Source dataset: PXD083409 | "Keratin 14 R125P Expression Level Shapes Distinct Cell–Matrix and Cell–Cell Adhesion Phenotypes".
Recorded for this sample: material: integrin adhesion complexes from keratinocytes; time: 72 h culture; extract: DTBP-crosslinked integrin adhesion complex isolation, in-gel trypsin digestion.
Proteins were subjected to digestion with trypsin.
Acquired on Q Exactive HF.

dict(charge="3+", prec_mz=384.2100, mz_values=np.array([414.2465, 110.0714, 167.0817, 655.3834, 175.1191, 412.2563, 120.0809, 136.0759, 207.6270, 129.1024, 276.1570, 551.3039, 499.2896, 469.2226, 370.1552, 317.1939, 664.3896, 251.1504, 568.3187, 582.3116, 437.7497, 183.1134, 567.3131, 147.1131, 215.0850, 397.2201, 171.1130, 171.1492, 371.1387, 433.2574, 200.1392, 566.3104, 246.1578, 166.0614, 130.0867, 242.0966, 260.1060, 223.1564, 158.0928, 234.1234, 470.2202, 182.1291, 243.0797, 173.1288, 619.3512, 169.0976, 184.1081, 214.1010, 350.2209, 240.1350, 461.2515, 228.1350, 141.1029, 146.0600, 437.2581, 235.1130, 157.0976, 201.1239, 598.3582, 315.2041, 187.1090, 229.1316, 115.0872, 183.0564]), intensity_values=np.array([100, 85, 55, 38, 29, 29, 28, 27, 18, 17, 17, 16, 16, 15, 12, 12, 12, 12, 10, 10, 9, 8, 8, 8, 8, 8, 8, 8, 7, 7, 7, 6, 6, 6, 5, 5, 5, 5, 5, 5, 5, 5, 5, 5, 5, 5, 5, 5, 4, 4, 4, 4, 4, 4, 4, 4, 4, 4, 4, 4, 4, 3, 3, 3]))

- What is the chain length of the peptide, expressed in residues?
  Number of residues: 10.

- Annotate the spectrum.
  110.0714  Imm-H
141.1029  int PA-CO
158.0928  y1-NH3
169.0976  int PA
175.1191  y1
200.1392  int QV-CO
207.6270  y4 2+
223.1564  int LH-CO
228.1350  int QV
229.1316  y2-NH3
240.1350  int PAA
242.0966  b2-H2O
243.0797  b2-NH3
246.1578  y2
251.1504  int LH
260.1060  b2
276.1570  y5 2+
317.1939  y3
350.2209  int VLH
370.1552  b3-H2O
371.1387  b3-NH3
397.2201  y4-NH3
414.2465  y4
437.7497  y8-NH3 2+
469.2226  b4-H2O
551.3039  y5
582.3116  b5-H2O
664.3896  y6

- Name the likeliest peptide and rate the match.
  * QMQVLHPAAR (0.99)